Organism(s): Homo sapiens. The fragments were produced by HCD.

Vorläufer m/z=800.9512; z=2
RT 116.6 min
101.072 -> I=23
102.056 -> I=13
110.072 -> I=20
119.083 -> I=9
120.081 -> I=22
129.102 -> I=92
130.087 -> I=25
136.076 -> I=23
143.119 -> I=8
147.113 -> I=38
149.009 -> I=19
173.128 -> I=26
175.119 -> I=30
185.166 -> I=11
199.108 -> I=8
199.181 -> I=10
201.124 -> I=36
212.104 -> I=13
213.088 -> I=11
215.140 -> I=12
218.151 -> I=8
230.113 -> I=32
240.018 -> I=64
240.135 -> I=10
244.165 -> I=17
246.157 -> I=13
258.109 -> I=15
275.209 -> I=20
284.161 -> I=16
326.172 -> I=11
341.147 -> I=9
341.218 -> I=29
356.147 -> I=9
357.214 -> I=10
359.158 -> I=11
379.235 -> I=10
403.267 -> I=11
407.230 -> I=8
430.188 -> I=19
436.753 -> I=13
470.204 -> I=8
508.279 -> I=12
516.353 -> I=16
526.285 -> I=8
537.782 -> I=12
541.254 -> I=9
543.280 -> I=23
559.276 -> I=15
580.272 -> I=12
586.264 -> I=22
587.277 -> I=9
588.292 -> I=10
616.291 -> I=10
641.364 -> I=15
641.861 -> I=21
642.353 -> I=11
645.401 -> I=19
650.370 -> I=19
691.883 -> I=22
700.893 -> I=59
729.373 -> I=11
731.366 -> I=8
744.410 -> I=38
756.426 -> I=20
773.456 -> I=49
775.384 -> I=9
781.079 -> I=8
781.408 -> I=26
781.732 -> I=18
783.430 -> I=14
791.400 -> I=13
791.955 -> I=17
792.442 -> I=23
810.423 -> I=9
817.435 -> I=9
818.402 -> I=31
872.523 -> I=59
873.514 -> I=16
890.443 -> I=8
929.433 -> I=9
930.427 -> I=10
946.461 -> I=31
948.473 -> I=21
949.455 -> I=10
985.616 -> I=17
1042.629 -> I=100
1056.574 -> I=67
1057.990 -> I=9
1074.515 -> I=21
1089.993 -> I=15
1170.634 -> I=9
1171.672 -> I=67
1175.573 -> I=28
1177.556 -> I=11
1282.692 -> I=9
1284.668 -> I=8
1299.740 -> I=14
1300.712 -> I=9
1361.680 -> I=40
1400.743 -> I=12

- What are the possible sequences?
  LSTQEGLVQELQKK (firm, 99%)

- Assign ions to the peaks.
  imm. Q at 101.072, imm. E at 102.056, y(1)-H2O at 129.102, y(1)-NH3 at 130.087, y(1) at 147.113, a(2) at 173.128, b(2) at 201.124, int(TQ-H2O) at 212.104, int(TQ) at 230.113, int(QE) at 258.109, y(2) at 275.209, b(3)-H2O at 284.161, int(TQE-H2O) at 341.147, int(LVQ) at 341.218, int(TQE) at 359.158, y(3) at 403.267, y(4) at 516.353, b(5) at 559.276, b(6) at 616.291, y(11)-H2O^2 at 641.364, y(11)-NH3^2 at 641.861, y(5) at 645.401, y(11)^2 at 650.370, y(12)-H2O^2 at 691.883, y(12)^2 at 700.893, y(13)^2 at 744.410, y(6)-NH3 at 756.426, y(6) at 773.456, prec-NH3^2 at 792.442, y(7) at 872.523, y(8) at 985.616, y(9) at 1042.629, y(10) at 1171.672, y(11) at 1299.740

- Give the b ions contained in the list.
  b2, b5 and b6.

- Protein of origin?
  Kinesin-like protein KIFC1 (KIFC1, Q9BW19), residues 220 to 233.